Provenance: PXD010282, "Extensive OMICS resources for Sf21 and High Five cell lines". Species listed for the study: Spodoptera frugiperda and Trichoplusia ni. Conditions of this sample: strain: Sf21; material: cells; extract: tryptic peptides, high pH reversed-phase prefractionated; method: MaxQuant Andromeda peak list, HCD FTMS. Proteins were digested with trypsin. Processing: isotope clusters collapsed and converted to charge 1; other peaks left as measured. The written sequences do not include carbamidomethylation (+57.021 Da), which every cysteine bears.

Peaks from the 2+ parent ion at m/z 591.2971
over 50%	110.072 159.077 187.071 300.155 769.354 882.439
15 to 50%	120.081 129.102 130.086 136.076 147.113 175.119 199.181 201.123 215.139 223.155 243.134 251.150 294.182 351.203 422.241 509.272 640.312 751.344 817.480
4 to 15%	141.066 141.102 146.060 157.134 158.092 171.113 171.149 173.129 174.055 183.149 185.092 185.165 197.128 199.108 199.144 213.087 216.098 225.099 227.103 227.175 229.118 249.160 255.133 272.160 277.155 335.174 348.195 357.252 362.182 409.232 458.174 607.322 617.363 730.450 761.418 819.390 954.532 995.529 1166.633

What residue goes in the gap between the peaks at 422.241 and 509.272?
The gap amounts to 87.031; the matching residue is serine (S) at residue mass 87.032.

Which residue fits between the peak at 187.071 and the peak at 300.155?
That is a gap of 113.084, so it matches leucine or isoleucine (L/I) (residue mass 113.084).

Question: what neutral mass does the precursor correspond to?
By the relation M = (m/z − 1.00728) × 2, M is 1180.580 Da.

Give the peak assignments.
147.113 → y1 +K
294.182 → y2 +F
351.203 → y3 +G
422.241 → y4 +A
509.272 → y5 +S
640.312 → y6 +M
769.354 → y7 +E
882.439 → y8 +L
995.529 → y9 +L
187.071 → b2 +DA
300.155 → b3 +L
129.102 → y1-H2O
130.086 → y1-NH3
277.155 → y2-NH3
751.344 → y7-H2O
159.077 → a2
272.160 → a3
199.181 → int. LL-CO
215.139 → int. LE-CO
216.098 → int. SAG
227.175 → int. LL
243.134 → int. LE
120.081 → imm F

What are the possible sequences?
DALLEMSAGFK (99%)